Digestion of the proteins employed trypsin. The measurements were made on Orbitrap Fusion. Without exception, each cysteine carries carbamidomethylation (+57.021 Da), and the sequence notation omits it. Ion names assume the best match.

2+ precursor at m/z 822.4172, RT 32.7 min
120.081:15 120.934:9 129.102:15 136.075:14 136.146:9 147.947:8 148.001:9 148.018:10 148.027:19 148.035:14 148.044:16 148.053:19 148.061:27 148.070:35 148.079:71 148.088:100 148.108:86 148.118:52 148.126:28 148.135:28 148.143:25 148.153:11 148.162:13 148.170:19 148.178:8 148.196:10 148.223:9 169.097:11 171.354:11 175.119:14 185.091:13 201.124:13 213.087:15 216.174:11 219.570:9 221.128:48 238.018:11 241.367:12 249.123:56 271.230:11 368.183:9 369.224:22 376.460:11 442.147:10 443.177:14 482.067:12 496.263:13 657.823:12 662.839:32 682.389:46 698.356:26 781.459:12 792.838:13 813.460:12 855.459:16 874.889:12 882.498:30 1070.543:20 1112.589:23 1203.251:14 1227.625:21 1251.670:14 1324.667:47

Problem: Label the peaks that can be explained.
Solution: 120.08: imm. F; 129.10: y1-H2O; 221.13: a2; 249.12: b2; 443.18: PDTE internal; 662.84: y12 2+; 682.39: y6; 698.36: y13 2+; 781.46: y7; 882.50: y8; 1112.59: y10; 1227.63: y11; 1324.67: y12

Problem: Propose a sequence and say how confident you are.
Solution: TFAPDTETVGVELHK
Match probability: 99%

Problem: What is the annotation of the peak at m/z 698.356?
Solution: That peak, m/z 698.356, is y13 2+: the last 13 residues (APDTETVGVELHK), charge 2+.

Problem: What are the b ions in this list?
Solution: b2.

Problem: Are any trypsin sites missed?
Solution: Zero.